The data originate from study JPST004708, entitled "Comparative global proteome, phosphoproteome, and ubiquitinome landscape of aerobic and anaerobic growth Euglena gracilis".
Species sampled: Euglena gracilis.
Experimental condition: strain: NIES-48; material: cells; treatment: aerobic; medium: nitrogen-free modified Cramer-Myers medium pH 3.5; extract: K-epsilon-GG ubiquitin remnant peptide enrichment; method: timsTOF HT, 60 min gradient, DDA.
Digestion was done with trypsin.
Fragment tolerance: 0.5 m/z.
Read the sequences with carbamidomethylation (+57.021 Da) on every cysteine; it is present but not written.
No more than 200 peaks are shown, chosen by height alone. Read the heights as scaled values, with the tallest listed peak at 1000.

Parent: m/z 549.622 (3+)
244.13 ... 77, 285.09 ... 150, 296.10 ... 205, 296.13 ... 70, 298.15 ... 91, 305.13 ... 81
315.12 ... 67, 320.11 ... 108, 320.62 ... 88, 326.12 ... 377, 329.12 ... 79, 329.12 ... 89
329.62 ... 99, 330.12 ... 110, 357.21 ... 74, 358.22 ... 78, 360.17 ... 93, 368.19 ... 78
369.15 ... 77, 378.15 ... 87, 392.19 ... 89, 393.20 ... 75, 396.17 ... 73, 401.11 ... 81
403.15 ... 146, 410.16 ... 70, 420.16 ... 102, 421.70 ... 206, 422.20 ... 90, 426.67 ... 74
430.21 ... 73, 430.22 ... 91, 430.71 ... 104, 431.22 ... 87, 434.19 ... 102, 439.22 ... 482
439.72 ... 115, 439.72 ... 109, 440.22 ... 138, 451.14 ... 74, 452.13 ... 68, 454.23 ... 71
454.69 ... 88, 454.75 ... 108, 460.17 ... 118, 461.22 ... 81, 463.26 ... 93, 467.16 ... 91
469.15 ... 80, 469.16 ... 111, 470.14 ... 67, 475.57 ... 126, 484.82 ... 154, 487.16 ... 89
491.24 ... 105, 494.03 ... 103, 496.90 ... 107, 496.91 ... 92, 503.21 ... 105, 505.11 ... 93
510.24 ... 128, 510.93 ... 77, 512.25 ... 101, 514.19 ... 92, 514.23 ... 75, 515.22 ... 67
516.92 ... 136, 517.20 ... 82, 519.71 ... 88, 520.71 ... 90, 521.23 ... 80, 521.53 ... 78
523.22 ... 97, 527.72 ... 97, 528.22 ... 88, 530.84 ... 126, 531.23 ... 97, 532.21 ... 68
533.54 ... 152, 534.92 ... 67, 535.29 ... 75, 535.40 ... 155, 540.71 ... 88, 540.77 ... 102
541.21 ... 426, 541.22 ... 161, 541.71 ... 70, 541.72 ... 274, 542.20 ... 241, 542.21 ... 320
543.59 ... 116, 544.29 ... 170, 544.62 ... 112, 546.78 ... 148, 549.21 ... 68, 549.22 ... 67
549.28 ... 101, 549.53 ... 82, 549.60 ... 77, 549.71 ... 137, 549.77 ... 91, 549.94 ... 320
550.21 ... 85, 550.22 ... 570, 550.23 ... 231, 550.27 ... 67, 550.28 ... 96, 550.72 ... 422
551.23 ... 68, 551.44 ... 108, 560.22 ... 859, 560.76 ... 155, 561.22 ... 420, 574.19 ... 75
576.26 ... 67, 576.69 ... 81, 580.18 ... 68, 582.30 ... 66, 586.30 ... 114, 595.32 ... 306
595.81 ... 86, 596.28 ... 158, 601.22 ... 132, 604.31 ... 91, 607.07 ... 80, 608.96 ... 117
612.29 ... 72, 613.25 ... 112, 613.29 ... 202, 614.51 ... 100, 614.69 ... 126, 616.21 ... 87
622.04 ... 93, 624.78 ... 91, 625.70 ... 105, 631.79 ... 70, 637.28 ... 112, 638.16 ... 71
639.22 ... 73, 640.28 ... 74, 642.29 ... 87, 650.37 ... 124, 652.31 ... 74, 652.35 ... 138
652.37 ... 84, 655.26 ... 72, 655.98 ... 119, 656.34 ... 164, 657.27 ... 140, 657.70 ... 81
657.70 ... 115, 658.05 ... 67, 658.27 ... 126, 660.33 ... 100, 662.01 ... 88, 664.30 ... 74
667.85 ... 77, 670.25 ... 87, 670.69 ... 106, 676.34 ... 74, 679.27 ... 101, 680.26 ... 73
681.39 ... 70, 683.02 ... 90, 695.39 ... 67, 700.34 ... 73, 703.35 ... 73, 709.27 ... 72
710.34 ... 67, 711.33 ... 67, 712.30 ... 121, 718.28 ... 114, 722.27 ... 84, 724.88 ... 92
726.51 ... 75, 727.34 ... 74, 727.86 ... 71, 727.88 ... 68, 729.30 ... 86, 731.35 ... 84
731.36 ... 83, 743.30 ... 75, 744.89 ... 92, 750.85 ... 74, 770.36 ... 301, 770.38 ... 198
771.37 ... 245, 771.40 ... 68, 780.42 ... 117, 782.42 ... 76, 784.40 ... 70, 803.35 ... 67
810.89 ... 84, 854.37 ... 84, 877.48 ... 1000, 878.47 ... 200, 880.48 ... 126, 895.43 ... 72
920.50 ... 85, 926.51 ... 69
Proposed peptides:
* SAHYTPIPQGHTPLK (99%)
PTMs: none
Elemental formula: C75H115N21O21
Calculated monoisotopic mass: 1645.8576 Da
Share of listed intensity explained: 17%
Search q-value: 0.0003
From protein: Cbf5p (Q9LL82)
Position in protein: 42-56
Observed mass: 1645.844 Da
Assignments:
- y3, 357.21
- y5, 595.32
- y6, 652.35
- y8, 877.48
- y8(2+), 439.22
- y13(2+), 744.89
- b3, 296.10
- b5, 560.22
- b7, 770.36
- b8(2+), 434.19
- b5-H2O, 542.21
- b6-H2O, 639.22
- y7 or y14(2+), 780.42
- y8+i, 878.47